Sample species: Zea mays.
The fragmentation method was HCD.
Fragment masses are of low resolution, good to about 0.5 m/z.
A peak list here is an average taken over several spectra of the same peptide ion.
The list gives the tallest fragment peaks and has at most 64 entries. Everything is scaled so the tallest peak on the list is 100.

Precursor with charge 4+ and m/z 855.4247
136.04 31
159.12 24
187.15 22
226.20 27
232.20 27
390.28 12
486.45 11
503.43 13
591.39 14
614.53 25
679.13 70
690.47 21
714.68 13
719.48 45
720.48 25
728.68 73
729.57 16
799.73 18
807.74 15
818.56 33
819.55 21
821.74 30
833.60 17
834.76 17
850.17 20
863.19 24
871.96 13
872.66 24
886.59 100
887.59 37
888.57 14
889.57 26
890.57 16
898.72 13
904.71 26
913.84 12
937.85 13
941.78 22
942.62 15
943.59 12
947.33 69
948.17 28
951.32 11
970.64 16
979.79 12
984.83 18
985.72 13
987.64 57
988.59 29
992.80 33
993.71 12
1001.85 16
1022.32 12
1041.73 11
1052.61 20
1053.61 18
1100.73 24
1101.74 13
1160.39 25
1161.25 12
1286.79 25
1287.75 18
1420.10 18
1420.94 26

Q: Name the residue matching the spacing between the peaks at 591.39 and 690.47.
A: Difference 99.08, in line with valine (V) (residue mass 99.07).

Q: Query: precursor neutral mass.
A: Evaluating 4 × (m/z − 1.00728) gives 3417.670 Da.

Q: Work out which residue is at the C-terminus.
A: Arginine, i.e. R.

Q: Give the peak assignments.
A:
  232.20 y2+ +GR
  591.39 y5+ +MID
  690.47 y6+ +V
  886.59 y8+ +PV
  987.64 y9+ +T
  1100.73 y10+ +I
  1286.79 y12+ +GE
  889.57 y17++
  136.04 b2++ +RI
  833.60 b7+
  970.64 b8+ +H
  1041.73 b9+ +A
  614.53 b11++ +AD
  679.13 b12++ +E
  728.68 b13++ +V
  821.74 b14++ +W
  871.96 b15++ +T
  951.32 b17++ +TG
  1001.85 b18++ +T
  1160.39 b21++ +MGE
  992.80 b18-H2O++
  863.19 b15-H2O++ or y24+++
  159.12 immonium W
  887.59 y8+ 13C
  988.59 y9+ 13C
  1101.74 y10+ 13C
  1287.75 y12+ 13C

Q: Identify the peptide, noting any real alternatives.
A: RISLSEFHAADEVWTTGTMGEITPVVMIDGR
Posterior probability: 99%

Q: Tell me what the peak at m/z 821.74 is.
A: The peak at m/z 821.74 comes from b14++, that is, the first 14 residues (RISLSEFHAADEVW), charge 2+.